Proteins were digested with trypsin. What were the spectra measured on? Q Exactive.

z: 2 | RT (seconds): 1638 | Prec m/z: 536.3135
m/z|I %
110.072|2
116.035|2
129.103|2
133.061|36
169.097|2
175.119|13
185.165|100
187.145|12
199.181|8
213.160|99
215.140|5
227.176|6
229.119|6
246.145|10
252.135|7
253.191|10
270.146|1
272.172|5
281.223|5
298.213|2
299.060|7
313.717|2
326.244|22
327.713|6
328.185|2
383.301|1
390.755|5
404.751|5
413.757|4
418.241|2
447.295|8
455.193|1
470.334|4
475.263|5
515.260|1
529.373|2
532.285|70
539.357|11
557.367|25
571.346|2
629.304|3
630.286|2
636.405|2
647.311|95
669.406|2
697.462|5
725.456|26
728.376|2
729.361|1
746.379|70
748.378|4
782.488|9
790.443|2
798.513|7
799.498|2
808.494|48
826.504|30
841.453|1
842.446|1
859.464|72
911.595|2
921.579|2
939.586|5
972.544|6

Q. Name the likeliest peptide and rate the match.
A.
- VLLVDGGGSVR, 0.99

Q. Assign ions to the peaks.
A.
mz,ion
175.119,y_1
185.165,a_2
199.181,internal-LL-CO
213.160,b_2
227.176,internal-LL
326.244,b_3
328.185,internal-LVD
418.241,y_4
475.263,y_5
515.260,y_6-NH3
532.285,y_6
629.304,y_7-H2O
630.286,y_7-NH3
647.311,y_7
728.376,y_8-H2O
746.379,y_8
841.453,y_9-H2O
859.464,y_9
972.544,y_10

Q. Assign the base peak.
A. The identity of the m/z 185.165 peak is a_2: the first 2 residues (VL), charge 1+, minus CO.

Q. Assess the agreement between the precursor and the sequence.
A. Against the calculated m/z of 536.3115, the error is +3.8 ppm.

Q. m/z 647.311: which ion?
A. The ion at m/z 647.311 is y_7, corresponding to the last 7 residues (DGGGSVR), charge 1+.

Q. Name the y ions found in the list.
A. y1, y4, y5, y6, y7, y8, y9 and y10.